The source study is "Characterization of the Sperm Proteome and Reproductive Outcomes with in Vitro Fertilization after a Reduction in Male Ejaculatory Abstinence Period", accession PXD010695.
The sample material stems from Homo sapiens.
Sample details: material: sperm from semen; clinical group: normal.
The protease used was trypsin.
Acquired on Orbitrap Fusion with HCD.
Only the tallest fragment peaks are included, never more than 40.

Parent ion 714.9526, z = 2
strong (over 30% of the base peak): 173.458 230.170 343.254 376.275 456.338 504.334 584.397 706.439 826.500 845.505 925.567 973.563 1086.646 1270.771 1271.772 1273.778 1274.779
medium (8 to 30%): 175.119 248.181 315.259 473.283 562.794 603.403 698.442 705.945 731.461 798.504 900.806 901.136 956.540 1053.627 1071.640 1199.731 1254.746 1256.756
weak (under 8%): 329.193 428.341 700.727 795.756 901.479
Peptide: [TMT6plex]-LLQNQVQK[TMT6plex] (secure, 99%)
PTMs: a TMT 6/10/11-plex tag on the N-terminus and a TMT 6/10/11-plex tag on K8
Molecular formula: C58[13C]8H115N15[15N]2O17
Monoisotopic mass: 1427.8866 Da
Protein: Lamin tail domain-containing protein 2 (LMNTD2, Q8IXW0)
Residues: 112-119
Organism: Homo sapiens
Measured neutral mass: 1427.891 Da
Order not fixed by the main ion series: none
Ion assignments: 230.17 is whole tag | 706.44 is precursor-NH3++ | 343.25 is b1 | 1086.65 is y7 | 376.28 is y1 | 973.56 is y6 | 504.33 is y2 | 826.50 is b5 | 456.34 is b2 | 845.51 is y5 | 584.40 is b3 | 925.57 is b6 | 603.40 is y3 | 315.26 is a1 | 698.44 is b4 | 1053.63 is b7 | 731.46 is y4 | 705.95 is precursor-H2O++ | 956.54 is y6-NH3 | 798.50 is a5 | 428.34 is a2